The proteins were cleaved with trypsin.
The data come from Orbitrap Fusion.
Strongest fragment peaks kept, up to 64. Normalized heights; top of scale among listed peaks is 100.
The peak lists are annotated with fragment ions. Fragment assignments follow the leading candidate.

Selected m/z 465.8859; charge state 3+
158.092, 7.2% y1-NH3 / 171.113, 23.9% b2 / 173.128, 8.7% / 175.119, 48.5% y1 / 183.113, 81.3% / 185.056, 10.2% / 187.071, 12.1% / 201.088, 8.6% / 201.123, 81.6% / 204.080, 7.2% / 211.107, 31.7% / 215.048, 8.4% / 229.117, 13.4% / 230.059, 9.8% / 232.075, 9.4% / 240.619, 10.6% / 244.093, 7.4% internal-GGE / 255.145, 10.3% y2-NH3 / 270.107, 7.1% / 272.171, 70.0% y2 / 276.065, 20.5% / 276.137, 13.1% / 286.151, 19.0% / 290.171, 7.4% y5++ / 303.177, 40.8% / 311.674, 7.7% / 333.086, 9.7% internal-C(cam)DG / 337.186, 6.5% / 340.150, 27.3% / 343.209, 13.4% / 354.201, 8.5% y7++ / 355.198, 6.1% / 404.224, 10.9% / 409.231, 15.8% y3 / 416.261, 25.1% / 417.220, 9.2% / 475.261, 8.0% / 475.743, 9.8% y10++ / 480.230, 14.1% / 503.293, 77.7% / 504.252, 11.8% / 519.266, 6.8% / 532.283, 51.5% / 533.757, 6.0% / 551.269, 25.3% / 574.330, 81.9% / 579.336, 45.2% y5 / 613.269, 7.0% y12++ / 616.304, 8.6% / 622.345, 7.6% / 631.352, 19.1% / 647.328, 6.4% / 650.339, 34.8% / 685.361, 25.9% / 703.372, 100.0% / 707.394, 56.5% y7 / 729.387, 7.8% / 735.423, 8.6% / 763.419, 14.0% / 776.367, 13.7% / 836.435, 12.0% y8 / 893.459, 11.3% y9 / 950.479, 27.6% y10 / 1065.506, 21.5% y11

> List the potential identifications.
VAC(cam)DGGEGALGHPR (prob. 99%)
Probable second peptide in the scan: EVEASIQR, 2+, precursor 466.24. Ions: 229.12 (b2); 303.18 (y2); 416.26 (y3); 503.29 (y4); 574.33 (y5); 703.37 (y6)